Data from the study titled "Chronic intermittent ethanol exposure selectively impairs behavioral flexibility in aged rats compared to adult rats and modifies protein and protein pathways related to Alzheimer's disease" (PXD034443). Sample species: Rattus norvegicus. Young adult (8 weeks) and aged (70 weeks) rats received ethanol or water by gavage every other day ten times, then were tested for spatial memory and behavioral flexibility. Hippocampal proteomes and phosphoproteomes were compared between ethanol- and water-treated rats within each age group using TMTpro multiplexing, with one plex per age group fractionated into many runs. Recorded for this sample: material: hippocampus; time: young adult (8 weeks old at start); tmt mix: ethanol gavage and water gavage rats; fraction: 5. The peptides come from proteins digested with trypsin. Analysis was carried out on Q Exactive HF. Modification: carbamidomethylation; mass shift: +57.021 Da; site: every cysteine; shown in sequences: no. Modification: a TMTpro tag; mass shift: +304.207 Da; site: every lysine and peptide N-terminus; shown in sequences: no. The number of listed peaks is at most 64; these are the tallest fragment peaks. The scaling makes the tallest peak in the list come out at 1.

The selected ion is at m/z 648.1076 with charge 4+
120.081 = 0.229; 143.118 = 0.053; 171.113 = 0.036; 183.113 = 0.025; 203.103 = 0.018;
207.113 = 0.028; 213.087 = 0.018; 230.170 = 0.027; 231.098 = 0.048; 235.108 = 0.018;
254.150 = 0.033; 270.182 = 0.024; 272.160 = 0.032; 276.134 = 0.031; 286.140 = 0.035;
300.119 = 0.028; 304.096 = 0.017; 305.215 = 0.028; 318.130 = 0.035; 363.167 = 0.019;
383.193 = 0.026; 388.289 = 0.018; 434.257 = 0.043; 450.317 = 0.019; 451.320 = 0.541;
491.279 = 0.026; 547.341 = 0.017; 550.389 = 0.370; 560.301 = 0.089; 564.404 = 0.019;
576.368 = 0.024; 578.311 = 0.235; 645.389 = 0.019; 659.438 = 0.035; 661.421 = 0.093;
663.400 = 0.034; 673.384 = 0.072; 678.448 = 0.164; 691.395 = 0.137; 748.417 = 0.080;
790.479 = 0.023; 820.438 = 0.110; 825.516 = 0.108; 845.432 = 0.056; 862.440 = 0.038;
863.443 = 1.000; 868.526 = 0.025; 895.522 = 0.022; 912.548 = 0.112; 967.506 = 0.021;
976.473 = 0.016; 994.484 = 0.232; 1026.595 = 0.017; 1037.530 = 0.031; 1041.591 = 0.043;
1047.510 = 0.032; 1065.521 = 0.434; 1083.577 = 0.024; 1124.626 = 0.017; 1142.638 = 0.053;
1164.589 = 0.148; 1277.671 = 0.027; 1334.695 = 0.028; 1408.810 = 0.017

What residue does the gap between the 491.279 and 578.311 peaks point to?
The two peaks differ by 87.032; this matches serine (S), residue mass 87.032.

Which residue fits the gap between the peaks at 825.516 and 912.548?
That is a gap of 87.032, so it matches serine (S) (residue mass 87.032).

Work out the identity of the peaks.
y1 +K 451.320 | y2 +V 550.389 | y3 +Q 678.448 | y4 +F 825.516 | y5 +S 912.548 | y6 +E 1041.591 | y7 +T 1142.638 | b1 +E 434.257 | b2 +G 491.279 | b3 +S 578.311 | b4 +I 691.395 | b5 +G 748.417 | b6 +D 863.443 | b7 +M 994.484 | b8 +A 1065.521 | b9 +V 1164.589 | b10 +L 1277.671 | b11 +G 1334.695 | y3-NH3 661.421 | y5-NH3 895.522 | y7-H2O 1124.626 | y10-NH3 1408.810 | b3-H2O 560.301 | b4-H2O 673.384 | b6-H2O 845.432 | b7-H2O 976.473 | b8-H2O 1047.510 | a4 663.400 | a8 1037.530 | int. IG-CO 143.118 | int. IG 171.113 | int. TE-CO 203.103 | int. SF-CO 207.113 | int. TE-H2O 213.087 | int. TE 231.098 | int. SF 235.108 | int. GIT-H2O 254.150 | int. VLG 270.182 | int. GIT 272.160 | int. FQ 276.134 | int. IGD 286.140 | int. TES-H2O 300.119 | int. GDM 304.096 | int. TES 318.130 | int. SFQ 363.167 | imm F 120.081 | intact tag 305.215

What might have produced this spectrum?
EGSIGDMAVLGITESFQVK [confident, 99%]

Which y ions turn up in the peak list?
y1, y2, y3, y4, y5, y6 and y7.

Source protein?
T-complex protein 1 subunit beta (Cct2, Q5XIM9), residues 482 to 500.

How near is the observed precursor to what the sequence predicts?
The m/z should be 648.1077 in theory, so the error is -0.2 ppm.